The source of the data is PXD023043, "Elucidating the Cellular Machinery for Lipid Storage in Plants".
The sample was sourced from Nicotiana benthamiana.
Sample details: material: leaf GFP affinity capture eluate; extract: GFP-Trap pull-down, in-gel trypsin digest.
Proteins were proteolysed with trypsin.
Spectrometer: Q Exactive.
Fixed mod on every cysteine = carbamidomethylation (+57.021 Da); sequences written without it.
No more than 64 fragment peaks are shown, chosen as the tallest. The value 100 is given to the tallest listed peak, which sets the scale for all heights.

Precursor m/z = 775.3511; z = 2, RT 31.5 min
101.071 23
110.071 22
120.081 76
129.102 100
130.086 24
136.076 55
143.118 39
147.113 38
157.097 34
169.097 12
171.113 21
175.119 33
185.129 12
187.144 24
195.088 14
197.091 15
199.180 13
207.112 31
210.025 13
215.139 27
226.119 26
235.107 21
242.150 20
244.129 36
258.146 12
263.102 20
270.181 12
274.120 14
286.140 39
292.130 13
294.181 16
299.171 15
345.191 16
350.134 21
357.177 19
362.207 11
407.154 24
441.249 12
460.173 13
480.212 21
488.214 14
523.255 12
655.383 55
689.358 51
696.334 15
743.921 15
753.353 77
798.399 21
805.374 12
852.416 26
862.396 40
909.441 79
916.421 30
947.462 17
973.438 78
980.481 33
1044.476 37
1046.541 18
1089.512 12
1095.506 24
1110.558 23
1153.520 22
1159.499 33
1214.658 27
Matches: {"VGSFDAGYGSSIM(+15.99)SR": "confident, 99%"}
Modifications: oxidation on M13
Calculated monoisotopic mass: 1548.6879 Da
Mass error: -0.1 ppm
Matched intensity: 49%
Bond coverage: 9 of 14
Measured neutral mass: 1548.688 Da
Residues whose order the peaks leave open: V1-G2, S10-S14
Fragment matches:
101.071 23 none
110.071 22 none
120.081 76 Imm-F
129.102 100 a2
130.086 24 none
136.076 55 Imm-Y
143.118 39 none
147.113 38 none
157.097 34 b2
169.097 12 none
171.113 21 none
175.119 33 y1
185.129 12 none
187.144 24 none
195.088 14 none
197.091 15 none
199.180 13 none
207.112 31 none
210.025 13 none
215.139 27 none
226.119 26 b3-H2O
235.107 21 none
242.150 20 none
244.129 36 b3
258.146 12 none
263.102 20 none
270.181 12 none
274.120 14 internal GSF-H2O
286.140 39 none
292.130 13 internal GSF
294.181 16 none
299.171 15 none
345.191 16 none
350.134 21 internal SFD
357.177 19 none
362.207 11 none
407.154 24 internal GSFD
441.249 12 none
460.173 13 none
480.212 21 none
488.214 14 b5-H2O
523.255 12 none
655.383 55 none
689.358 51 none
696.334 15 y6
743.921 15 none
753.353 77 y7
798.399 21 none
805.374 12 none
852.416 26 y8-CH4SO
862.396 40 none
909.441 79 y9-CH4SO
916.421 30 y8
947.462 17 none
973.438 78 y9
980.481 33 y10-CH4SO
1044.476 37 y10
1046.541 18 none
1089.512 12 none
1095.506 24 y11-CH4SO
1110.558 23 none
1153.520 22 none
1159.499 33 y11
1214.658 27 none
Further peaks fit a co-eluting peptide: VGLQYQGPEVDAM(+15.99)K [z=2] - 147.113 -> y1, 270.181 -> b3, 480.212 -> y4, 689.358 -> b6, 805.374 -> y7, 862.396 -> y8, 1153.520 -> y10